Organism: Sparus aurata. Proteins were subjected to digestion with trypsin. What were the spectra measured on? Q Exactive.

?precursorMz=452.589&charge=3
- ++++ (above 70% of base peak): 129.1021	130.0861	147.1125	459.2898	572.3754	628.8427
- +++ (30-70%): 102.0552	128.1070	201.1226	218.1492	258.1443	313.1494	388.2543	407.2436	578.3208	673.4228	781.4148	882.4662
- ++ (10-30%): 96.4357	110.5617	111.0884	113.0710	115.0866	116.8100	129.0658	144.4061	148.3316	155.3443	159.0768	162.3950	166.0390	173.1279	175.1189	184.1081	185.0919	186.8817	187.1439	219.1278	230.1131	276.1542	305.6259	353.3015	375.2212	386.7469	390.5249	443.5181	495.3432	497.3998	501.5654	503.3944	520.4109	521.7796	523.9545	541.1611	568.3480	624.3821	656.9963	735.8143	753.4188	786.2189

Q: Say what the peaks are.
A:
  102.06 imm(E)
  129.10 y1-18
  130.09 y1-17
  147.11 y1
  173.13 a2
  201.12 b2
  258.14 y2-18
  276.15 y2
  375.22 y3
  521.78 y9^2+
  578.32 y10^2+
  624.38 b6
  628.84 y11^2+

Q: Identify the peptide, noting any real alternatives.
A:
1) VTIRGPVEEVEK, almost certain

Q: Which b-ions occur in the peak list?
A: b2 and b6.

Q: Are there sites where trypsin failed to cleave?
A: No cut occurred after R4, so the count is 1.

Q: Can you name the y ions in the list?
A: y1, y2, y3, y9, y10 and y11.